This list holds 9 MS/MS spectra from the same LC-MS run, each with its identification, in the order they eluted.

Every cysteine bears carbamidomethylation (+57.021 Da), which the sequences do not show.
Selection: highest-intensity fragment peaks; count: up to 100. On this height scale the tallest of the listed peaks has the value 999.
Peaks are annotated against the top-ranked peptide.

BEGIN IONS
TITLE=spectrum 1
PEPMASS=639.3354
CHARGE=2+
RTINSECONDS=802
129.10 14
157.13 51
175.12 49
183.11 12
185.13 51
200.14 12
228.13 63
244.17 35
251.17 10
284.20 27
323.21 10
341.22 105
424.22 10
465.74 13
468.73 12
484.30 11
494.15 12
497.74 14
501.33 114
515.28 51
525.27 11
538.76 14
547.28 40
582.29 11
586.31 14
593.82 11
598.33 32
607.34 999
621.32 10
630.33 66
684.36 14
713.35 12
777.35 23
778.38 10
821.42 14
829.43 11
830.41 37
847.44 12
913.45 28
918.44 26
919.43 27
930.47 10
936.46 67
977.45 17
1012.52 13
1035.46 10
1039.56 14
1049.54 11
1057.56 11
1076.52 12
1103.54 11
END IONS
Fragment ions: a2 at 157.13; y1 at 175.12; b2 at 185.13; b3 at 284.20; y8²⁺ at 424.22; y9-CH4SO²⁺ at 465.74; y4-NH3 at 484.30; y9²⁺ at 497.74; y4 at 501.33; y10-CH4SO²⁺ at 515.28; y10²⁺ at 547.28; prec-CH4SO²⁺ at 607.34; prec-H2O²⁺ at 630.33; b8-CH4SO at 713.35; b8 at 777.35; y8-H2O at 829.43; y8-NH3 at 830.41; y8 at 847.44; y9-CH4SO at 930.47; y9-NH3 at 977.45; b11-CH4SO at 1039.56; y10-NH3 at 1076.52; b11 at 1103.54
First choice: AIVM(ox)GSSDGLRR (confidence 90%)
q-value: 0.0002
Observed mass: 1276.656 Da
Probably co-isolated: LNIDHNAGTPPK [z=2] - b2 at 228.13; y2 at 244.17; b3 at 341.22; y7 at 684.36; y8 at 821.42; b9 at 936.46; y10 at 1049.54

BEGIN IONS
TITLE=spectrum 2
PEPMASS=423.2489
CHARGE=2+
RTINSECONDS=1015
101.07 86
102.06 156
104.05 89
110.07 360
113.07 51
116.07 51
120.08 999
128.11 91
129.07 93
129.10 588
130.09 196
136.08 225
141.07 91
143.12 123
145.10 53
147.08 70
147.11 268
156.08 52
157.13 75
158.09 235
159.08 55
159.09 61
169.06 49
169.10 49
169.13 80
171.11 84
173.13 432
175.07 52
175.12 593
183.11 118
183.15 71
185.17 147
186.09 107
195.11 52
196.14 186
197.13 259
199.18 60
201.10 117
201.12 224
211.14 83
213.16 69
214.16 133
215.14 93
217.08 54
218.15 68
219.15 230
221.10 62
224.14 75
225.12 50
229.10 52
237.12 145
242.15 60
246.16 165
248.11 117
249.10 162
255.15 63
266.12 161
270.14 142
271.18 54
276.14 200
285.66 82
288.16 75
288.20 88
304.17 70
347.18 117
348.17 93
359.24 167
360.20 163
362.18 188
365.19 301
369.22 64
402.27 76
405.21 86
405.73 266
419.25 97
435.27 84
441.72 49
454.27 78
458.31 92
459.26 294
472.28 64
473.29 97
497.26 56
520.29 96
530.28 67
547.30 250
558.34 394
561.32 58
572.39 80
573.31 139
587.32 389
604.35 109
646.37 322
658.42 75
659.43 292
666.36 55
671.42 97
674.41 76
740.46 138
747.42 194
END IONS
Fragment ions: a1 at 101.07; immonium M at 104.05; y1-H2O at 129.10; y1-NH3 at 130.09; y1 at 147.11; y2-NH3 at 201.12; a2 at 214.16; y2 at 218.15; b2-H2O at 224.14; b2-NH3 at 225.12; b2 at 242.15; y4 at 402.27; b5-H2O at 497.26; y6-NH3 at 587.32; y6 at 604.35
First choice: QLAMALAK (confidence 90%)
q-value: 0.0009
Observed mass: 844.483 Da

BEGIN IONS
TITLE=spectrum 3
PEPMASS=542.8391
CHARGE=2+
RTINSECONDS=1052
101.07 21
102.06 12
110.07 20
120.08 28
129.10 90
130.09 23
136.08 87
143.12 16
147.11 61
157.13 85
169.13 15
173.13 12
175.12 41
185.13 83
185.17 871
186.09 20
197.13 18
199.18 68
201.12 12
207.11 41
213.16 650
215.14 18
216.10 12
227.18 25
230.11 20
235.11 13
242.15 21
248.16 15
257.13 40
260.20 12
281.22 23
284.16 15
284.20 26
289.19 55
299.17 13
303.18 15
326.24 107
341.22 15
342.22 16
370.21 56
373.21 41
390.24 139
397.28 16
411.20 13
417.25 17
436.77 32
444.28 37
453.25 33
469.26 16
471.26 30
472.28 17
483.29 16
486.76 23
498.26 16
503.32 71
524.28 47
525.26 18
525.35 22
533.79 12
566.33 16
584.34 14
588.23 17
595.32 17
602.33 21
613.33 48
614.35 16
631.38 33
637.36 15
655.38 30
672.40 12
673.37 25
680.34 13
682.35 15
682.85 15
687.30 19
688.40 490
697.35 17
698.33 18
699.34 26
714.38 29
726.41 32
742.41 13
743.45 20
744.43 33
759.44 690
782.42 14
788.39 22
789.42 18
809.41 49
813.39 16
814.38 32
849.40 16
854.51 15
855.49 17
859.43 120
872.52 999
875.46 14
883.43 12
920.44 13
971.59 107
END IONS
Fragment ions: immonium Q at 101.07; y1-H2O at 129.10; y1-NH3 at 130.09; y1 at 147.11; int(IA-CO) at 157.13; int(IA) at 185.13; a2 at 185.17; int(GQ) at 186.09; int(IT-H2O) at 197.13; y2-NH3 at 201.12; b2 at 213.16; int(IT) at 215.14; int(QI) at 242.15; int(AGQ) at 257.13; int(VIA) at 284.20; y3 at 289.19; int(GQI) at 299.17; b3 at 326.24; int(VIAG) at 341.22; int(IAGQ) at 370.21; y4-NH3 at 373.21; y4 at 390.24; b4 at 397.28; y9²⁺ at 436.77; y5 at 503.32; y6-NH3 at 614.35; y6 at 631.38; y7 at 688.40; y8-NH3 at 742.41; y8 at 759.44; y9-H2O at 854.51; y9-NH3 at 855.49; y9 at 872.52; y10 at 971.59
First choice: IVIAGQITAAK (confidence 99%)
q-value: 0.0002
Observed mass: 1083.664 Da

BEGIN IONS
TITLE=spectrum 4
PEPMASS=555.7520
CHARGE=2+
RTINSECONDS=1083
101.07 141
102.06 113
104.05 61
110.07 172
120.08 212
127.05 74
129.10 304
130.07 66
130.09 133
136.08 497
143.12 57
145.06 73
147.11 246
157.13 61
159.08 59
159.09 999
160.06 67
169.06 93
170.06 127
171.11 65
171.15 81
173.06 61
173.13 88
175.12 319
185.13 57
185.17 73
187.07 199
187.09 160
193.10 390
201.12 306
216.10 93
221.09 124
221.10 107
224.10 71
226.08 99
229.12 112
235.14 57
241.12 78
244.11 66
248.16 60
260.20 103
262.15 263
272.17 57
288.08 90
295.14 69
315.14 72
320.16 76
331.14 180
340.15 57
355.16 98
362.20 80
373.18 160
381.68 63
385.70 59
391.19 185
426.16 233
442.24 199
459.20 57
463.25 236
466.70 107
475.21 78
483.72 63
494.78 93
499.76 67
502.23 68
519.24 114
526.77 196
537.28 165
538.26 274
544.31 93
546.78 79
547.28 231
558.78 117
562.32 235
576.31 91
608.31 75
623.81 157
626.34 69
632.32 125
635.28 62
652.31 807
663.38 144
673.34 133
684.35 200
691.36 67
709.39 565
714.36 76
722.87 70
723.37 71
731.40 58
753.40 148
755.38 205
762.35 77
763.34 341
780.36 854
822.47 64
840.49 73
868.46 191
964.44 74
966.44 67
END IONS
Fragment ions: immonium Q at 101.07; immonium E at 102.06; immonium F at 120.08; b2-H2O at 127.05; b2 at 145.06; immonium W at 159.09; y1 at 175.12; y2 at 262.15; b3 at 331.14; y6-H2O²⁺ at 381.68; y3 at 391.19; b4 at 459.20; y7-NH3²⁺ at 475.21; y7²⁺ at 483.72; y4 at 538.26; y5-NH3 at 635.28; y5 at 652.31; y6-H2O at 762.35; y6-NH3 at 763.34; y6 at 780.36; y7 at 966.44
First choice: SGWQNFESR (confidence 99%)
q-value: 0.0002
Observed mass: 1109.489 Da

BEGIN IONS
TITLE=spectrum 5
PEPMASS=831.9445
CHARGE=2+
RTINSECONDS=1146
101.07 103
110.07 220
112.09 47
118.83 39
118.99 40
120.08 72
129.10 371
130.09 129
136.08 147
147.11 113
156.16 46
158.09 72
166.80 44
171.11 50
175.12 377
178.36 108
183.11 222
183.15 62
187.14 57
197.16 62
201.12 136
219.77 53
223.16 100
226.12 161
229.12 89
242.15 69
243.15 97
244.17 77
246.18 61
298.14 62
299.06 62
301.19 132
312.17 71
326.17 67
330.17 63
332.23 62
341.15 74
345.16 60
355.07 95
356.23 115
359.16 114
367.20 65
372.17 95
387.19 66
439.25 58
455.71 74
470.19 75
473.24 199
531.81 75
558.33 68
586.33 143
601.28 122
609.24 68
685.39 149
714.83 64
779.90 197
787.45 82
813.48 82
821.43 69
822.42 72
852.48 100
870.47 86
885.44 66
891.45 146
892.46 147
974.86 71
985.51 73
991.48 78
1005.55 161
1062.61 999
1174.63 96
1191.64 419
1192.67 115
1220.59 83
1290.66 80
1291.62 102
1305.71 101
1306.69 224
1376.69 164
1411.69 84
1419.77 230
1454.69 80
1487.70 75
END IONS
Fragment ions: immonium H at 110.07; immonium R-NH3 at 112.09; y1-NH3 at 158.09; y1 at 175.12; b2-H2O at 226.12; b3-H2O at 341.15; b3 at 359.16; y9²⁺ at 531.81; b5 at 601.28; y7 at 852.48; y9 at 1062.61; y10-NH3 at 1174.63; y10 at 1191.64; y12 at 1419.77
First choice: KDDIEPLANHLIER (confidence 90%)
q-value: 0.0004
Observed mass: 1661.874 Da

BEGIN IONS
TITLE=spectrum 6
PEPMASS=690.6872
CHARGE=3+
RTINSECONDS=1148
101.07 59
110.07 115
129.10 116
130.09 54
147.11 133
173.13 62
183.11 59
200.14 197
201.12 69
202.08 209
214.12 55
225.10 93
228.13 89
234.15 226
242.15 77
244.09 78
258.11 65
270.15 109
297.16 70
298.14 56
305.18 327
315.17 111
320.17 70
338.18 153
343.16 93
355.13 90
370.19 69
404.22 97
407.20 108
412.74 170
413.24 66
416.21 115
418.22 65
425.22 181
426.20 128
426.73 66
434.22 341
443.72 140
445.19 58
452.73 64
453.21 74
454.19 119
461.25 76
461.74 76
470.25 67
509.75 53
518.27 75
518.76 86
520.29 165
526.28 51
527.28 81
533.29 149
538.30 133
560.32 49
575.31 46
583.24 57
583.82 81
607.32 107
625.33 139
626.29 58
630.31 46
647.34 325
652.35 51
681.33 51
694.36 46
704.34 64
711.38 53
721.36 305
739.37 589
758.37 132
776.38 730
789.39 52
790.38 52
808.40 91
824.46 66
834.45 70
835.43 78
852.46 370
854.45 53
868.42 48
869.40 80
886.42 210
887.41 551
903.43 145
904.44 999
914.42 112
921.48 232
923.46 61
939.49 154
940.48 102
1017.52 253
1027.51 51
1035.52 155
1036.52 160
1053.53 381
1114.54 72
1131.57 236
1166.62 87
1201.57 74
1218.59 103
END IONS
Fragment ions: immonium Q at 101.07; immonium H at 110.07; y1-H2O at 129.10; y1-NH3 at 130.09; y1 at 147.11; a2 at 173.13; b2-H2O at 183.11; int(NL-CO) at 200.14; b2 at 201.12; int(SN) at 202.08; int(NV) at 214.12; int(SH) at 225.10; int(NL) at 228.13; y2 at 234.15; int(IQ) at 242.15; int(EN) at 244.09; int(QE) at 258.11; y3 at 305.18; y6-H2O²⁺ at 315.17; b3-H2O at 320.17; b3 at 338.18; int(ENV) at 343.16; b7²⁺ at 370.19; b4-H2O at 407.20; y4-H2O at 416.21; b8-NH3²⁺ at 418.22; b4 at 425.22; b8²⁺ at 426.73; y4 at 434.22; y8-H2O²⁺ at 443.72; y8²⁺ at 452.73; b9-H2O²⁺ at 461.25; b9-NH3²⁺ at 461.74; b9²⁺ at 470.25; b10-H2O²⁺ at 518.27; b10-NH3²⁺ at 518.76; b5-H2O at 520.29; b10²⁺ at 527.28; y5 at 533.29; b5 at 538.30; b11²⁺ at 583.82; b6-H2O at 607.32; b6 at 625.33; y6-NH3 at 630.31; y6 at 647.34; a7 at 711.38; b7-H2O at 721.36; b7 at 739.37; y7-H2O at 758.37; y7 at 776.38; a8 at 824.46; b8-H2O at 834.45; b8-NH3 at 835.43; b8 at 852.46; y8-H2O at 886.42; y8-NH3 at 887.41; y8 at 904.44; b9-H2O at 921.48; b9 at 939.49; y9 at 1017.52; b10-H2O at 1035.52; b10-NH3 at 1036.52; b10 at 1053.53; y10-NH3 at 1114.54; y10 at 1131.57; b11 at 1166.62; y11-NH3 at 1201.57; y11 at 1218.59
First choice: LSHSISNLSNIQENVEASK (confidence 99%)
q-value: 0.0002
Observed mass: 2069.040 Da

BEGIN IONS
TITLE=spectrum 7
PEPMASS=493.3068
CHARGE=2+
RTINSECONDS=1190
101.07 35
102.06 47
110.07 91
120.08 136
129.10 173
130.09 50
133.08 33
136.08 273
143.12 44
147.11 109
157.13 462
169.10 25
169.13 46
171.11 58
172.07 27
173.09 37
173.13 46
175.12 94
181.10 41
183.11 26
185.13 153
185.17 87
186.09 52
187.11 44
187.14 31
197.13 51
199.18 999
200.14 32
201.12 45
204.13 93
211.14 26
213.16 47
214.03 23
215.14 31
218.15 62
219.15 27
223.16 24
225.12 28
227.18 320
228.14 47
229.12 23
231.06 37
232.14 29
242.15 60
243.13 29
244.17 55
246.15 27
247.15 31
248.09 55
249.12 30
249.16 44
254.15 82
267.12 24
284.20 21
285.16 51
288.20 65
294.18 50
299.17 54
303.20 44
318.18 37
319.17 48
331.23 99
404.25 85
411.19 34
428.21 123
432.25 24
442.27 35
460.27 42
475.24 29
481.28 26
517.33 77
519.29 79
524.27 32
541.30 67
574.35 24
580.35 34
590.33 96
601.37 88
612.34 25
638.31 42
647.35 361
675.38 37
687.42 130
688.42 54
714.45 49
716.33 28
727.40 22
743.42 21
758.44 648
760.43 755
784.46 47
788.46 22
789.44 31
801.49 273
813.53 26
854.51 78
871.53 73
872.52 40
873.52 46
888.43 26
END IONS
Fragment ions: y1-H2O at 129.10; y1-NH3 at 130.09; y1 at 147.11; a2 at 157.13; b2 at 185.13; y2-NH3 at 187.11; y2 at 204.13; b3 at 299.17; y3 at 303.20; y4 at 404.25; y5 at 517.33; y8-NH3 at 784.46; y8 at 801.49
First choice: AINGLLTVGK (confidence 98%)
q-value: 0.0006
Observed mass: 984.599 Da
Probably co-isolated: LILGASLSGR [z=2] - y1 at 175.12; b2 at 227.18; y2 at 232.14; y3 at 319.17; y4 at 432.25; y5 at 519.29; y6 at 590.33; y7 at 647.35; y8 at 760.43; y9 at 873.52

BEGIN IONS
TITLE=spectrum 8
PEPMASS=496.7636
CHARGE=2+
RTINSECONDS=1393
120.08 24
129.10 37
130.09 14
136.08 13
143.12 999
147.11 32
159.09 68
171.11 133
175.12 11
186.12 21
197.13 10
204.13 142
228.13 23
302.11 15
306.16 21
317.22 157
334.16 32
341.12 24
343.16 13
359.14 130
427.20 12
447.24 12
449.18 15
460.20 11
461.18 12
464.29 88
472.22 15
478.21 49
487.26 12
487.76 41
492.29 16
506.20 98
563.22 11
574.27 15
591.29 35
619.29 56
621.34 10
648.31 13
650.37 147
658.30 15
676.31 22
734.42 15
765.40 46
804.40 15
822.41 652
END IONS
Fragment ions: immonium F at 120.08; y1-H2O at 129.10; y1-NH3 at 130.09; a2 at 143.12; y1 at 147.11; immonium W at 159.09; b2 at 171.11; y2-H2O at 186.12; y2 at 204.13; b3 at 228.13; int(DW) at 302.11; int(WF-CO) at 306.16; y3 at 317.22; int(WF) at 334.16; b4 at 343.16; int(GDW) at 359.14; int(WFL) at 447.24; int(DWF) at 449.18; y4 at 464.29; int(IGDW) at 472.22; prec-H2O²⁺ at 487.76; int(GDWF) at 506.20; a6 at 648.31; y5 at 650.37; b6-H2O at 658.30; b6 at 676.31; y6 at 765.40; y7-H2O at 804.40; y7 at 822.41
First choice: GIGDWFLGK (confidence 99%)
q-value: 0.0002
Observed mass: 991.513 Da

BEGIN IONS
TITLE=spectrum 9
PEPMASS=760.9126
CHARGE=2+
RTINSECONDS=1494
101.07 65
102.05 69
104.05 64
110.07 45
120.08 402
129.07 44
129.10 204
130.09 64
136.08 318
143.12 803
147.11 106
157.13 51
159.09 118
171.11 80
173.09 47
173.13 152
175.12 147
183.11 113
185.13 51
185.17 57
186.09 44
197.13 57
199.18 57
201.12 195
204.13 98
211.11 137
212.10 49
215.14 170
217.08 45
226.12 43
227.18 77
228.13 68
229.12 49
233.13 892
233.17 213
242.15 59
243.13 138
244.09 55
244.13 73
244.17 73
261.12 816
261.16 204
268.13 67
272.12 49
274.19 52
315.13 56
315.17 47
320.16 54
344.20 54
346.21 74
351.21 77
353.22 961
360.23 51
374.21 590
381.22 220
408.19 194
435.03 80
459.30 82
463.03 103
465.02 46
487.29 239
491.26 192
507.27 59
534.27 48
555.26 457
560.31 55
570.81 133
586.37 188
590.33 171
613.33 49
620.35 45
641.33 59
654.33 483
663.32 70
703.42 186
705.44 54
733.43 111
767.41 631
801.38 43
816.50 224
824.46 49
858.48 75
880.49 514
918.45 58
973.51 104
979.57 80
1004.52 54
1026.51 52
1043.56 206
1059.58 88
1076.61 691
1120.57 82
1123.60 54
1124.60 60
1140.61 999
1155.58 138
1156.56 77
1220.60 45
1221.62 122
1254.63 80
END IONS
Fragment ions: immonium Q at 101.07; immonium M at 104.05; immonium F at 120.08; y1-H2O at 129.10; y1-NH3 at 130.09; immonium Y at 136.08; y1 at 147.11; a2 at 183.11; b2 at 211.11; y2-NH3 at 244.13; y2 at 261.16; b3 at 268.13; y3-CH4SO at 344.20; a4 at 353.22; int(IVF) at 360.23; int(IPY) at 374.21; b4 at 381.22; y3 at 408.19; int(IPYI) at 487.29; y4-CH4SO at 491.26; int(IVFM(ox)) at 507.27; y4 at 555.26; y9²⁺ at 570.81; y5-CH4SO at 590.33; a6 at 613.33; b6 at 641.33; y5 at 654.33; y6-CH4SO at 703.42; int(PYIIVF) at 733.43; y6 at 767.41; y7-CH4SO at 816.50; y7 at 880.49; y8-CH4SO at 979.57; y8 at 1043.56; y9-CH4SO at 1076.61; y9-NH3 at 1123.60; y9-NH3 13C at 1124.60; y9 at 1140.61
First choice: (pyro)-QVGIPYIIVFM(ox)NK (confidence 99%)
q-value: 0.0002
Observed mass: 1519.811 Da

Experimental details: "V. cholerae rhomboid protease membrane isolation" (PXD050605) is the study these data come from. The material is from Vibrio cholerae O1 biovar El Tor str. N16961. Conditions of this sample: strain: N16961; material: membrane fraction; fraction: gel band 10. The sample was digested using trypsin. MS used: Orbitrap Fusion Lumos.